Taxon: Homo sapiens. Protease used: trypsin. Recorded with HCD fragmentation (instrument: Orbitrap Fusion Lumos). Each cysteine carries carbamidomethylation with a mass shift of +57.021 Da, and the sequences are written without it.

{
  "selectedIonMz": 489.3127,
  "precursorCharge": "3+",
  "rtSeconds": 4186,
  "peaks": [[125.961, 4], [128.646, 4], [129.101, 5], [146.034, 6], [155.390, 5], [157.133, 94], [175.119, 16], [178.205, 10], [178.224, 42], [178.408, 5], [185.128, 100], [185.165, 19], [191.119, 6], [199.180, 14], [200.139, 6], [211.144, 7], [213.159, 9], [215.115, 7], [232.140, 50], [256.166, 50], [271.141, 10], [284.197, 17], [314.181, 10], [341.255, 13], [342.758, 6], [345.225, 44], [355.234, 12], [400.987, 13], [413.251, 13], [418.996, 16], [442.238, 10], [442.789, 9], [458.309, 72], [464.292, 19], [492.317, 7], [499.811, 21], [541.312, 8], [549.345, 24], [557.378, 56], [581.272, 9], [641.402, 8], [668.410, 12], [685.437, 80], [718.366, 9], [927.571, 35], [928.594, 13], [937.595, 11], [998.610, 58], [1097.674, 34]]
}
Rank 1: LAAIVAK(gg)QVLLGR - 99%
Molecular formula: C66H120N20O17
Monoisotopic mass: 1464.9140 Da
Share of listed intensity explained: 79%
Bond coverage: 11 of 12
Protein's organism: Homo sapiens
Fragment matches: a2 (157.133), y1 (175.119), b2 (185.128), int(IV-CO) (185.165), int(IV) (213.159), y2-NH3 (215.115), y2 (232.140), b3 (256.166), int(AIV) (284.197), int(AK(gg)) (314.181), y3 (345.225), int(AAIV) (355.234), int(VAK(gg)) (413.251), int(AK(gg)Q) (442.238), y4 (458.309), y7^2+ (464.292), y8^2+ (499.811), int(VAK(gg)Q) (541.312), y9^2+ (549.345), y5 (557.378), y11^2+ (641.402), y6-NH3 (668.410), y6 (685.437), y7 (927.571), y8 (998.610), y9 (1097.674)